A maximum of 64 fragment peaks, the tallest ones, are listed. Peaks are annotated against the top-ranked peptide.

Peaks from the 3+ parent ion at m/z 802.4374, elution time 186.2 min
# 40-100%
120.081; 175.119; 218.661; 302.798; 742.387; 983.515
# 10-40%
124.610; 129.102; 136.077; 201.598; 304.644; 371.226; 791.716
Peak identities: y1 +R at 175.12; b7 at 742.39; b9 +LQ at 983.52; imm F at 120.08; imm Y at 136.08
Leading candidate: RQDAISALQPLYFELQPFLR
Est. probability: 0.60
Measured neutral mass: 2404.290 Da

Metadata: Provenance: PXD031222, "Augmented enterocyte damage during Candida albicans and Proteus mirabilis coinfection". The study's record names Candida albicans and Proteus mirabilis HI4320. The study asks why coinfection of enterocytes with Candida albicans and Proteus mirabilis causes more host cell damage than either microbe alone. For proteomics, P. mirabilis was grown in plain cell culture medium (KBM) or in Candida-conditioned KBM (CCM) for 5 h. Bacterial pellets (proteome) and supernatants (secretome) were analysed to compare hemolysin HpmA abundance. Conditions of this sample: strain: HI4320; medium: KBM cell culture medium; treatment: none (unconditioned medium); time: 5 h. Digest: trypsin. The data come from Q Exactive HF.